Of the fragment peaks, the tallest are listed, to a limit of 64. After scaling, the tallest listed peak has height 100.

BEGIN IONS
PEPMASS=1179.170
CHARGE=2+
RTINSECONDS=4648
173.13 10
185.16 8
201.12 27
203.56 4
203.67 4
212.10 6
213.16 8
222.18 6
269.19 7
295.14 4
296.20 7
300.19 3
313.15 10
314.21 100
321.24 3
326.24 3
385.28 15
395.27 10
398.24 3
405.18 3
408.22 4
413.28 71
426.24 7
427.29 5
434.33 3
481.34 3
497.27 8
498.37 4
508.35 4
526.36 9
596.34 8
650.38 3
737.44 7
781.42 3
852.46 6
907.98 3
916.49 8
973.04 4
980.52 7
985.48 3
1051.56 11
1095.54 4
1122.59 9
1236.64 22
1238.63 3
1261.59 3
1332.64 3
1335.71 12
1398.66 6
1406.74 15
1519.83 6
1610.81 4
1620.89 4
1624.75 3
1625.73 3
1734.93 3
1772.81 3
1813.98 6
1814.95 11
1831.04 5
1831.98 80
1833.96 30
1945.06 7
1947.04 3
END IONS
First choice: SLLVIPNTLAVNAAQDSTDLVAK[Label:2H(4)]
Confidence: 99%
Formula: C103H173[2H]4N27O35
Calculated monoisotopic mass: 2356.3151 Da
Share of listed intensity explained: 83%
Organism: Homo sapiens
Observed mass: 2356.325 Da
Peak annotations:
- y2, 222.18
- y3, 321.24
- y4, 434.33
- y7, 737.44
- y8, 852.46
- y9, 980.52
- y10, 1051.56
- y11, 1122.59
- y12, 1236.64
- y13, 1335.71
- y14, 1406.74
- y15, 1519.83
- y17, 1734.93
- y18, 1831.98
- y18 2+, 916.49
- y19, 1945.06
- y19 2+, 973.04
- b2, 201.12
- b3, 314.21
- b4, 413.28
- b5, 526.36
- b16, 1620.89
- y18-H2O, 1813.98
- y18-NH3, 1814.95
- y18-NH3 2+, 907.98
- b3-H2O, 296.20
- b4-H2O, 395.27
- b5-H2O, 508.35
- a2, 173.13
- a4, 385.28
- a5, 498.37
- int. LV-CO, 185.16
- int. PN, 212.10
- int. LV, 213.16
- int. PNT-H2O, 295.14
- int. PNT, 313.15
- int. LLV, 326.24
- int. IPNT, 426.24
- int. PNTLA, 497.27
- int. PNTLAV, 596.34

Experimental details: The specimen is from Homo sapiens. Experimental condition: strain: HAP1; material: cells; dose: 5 µM; time: 4 hours; extract: diGly (ubiquitin remnant) peptide enrichment. Proteolysis was carried out with trypsin. Instrument: Q Exactive Plus; fragmentation: HCD.